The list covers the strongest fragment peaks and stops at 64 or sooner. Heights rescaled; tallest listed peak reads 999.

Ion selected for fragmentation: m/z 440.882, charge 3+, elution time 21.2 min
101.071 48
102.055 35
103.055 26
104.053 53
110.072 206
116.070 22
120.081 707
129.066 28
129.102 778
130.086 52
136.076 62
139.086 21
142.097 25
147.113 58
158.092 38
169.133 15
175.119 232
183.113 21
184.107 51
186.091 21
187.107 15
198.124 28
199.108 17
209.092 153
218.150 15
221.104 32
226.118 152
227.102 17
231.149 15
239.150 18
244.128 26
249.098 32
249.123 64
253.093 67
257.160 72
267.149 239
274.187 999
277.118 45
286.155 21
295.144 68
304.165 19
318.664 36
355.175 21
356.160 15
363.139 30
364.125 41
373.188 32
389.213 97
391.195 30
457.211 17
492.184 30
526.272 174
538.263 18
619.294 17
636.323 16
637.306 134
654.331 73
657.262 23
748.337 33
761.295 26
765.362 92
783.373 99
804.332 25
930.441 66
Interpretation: DKFFEQHDVR (0.98)
Calculated monoisotopic mass: 1319.6258 Da | Species: Priestia megaterium | Neutral mass: 1319.624 Da
Marked peaks: {"imm(Q)": 101.071, "imm(E)": 102.055, "imm(H)": 110.072, "imm(F)": 120.081, "y1-NH3": 158.092, "y1": 175.119, "b2-H2O": 226.118, "b2-NH3": 227.102, "b2": 244.128, "internal FE-CO": 249.123, "internal HD": 253.093, "y2-NH3": 257.160, "internal FF-CO": 267.149, "y2": 274.187, "internal FE": 277.118, "internal FF": 295.144, "y5-H2O²⁺": 318.664, "b3-H2O": 373.188, "y3": 389.213, "b3": 391.195, "y7-NH3²⁺": 457.211, "y4": 526.272, "b4": 538.263, "y5-H2O": 636.323, "y5-NH3": 637.306, "y5": 654.331, "y6-H2O": 765.362, "y6": 783.373, "y7": 930.441}

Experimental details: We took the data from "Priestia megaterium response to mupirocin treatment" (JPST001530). Species of origin: Priestia megaterium NBRC 15308 = ATCC 14581. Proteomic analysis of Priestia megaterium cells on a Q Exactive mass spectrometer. Recorded for this sample: strain: NBRC 15308 (ATCC 14581). For digestion, trypsin was used. The instrument in this experiment was Q Exactive.